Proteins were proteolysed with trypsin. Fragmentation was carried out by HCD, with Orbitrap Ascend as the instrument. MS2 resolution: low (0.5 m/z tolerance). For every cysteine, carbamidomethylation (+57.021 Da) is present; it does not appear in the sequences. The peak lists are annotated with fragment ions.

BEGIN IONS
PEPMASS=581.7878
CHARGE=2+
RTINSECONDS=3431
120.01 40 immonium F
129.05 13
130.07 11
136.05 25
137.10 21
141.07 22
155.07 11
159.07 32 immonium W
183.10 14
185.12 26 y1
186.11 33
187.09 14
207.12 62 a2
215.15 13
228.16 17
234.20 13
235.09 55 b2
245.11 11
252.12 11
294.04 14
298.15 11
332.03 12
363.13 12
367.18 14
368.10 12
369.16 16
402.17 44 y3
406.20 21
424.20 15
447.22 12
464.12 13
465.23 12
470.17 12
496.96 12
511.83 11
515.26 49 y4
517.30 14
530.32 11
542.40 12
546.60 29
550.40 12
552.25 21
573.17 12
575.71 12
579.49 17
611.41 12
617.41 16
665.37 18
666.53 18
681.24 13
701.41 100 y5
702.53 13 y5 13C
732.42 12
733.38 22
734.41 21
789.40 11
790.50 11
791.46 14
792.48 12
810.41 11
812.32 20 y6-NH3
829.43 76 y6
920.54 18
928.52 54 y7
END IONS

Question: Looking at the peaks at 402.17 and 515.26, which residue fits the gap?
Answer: Difference 113.09, in line with leucine or isoleucine (L/I) (residue mass 113.08).

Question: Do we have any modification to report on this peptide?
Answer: Yes, record a heavy SILAC label on R9.

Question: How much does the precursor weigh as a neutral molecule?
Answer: 1161.561 Da = 2 × (m/z − 1.00728).

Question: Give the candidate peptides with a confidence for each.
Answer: {"SFVQWLGCR(+10.01)": 0.99}

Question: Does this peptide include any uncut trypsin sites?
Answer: None were missed.

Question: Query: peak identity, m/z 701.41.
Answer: m/z 701.41 is due to y5, that is, the last 5 residues (WLGCR), charge 1+.

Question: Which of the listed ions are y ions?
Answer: y1, y3, y4, y5, y6 and y7.

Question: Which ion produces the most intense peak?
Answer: m/z 701.41 is y5: the last 5 residues (WLGCR), charge 1+.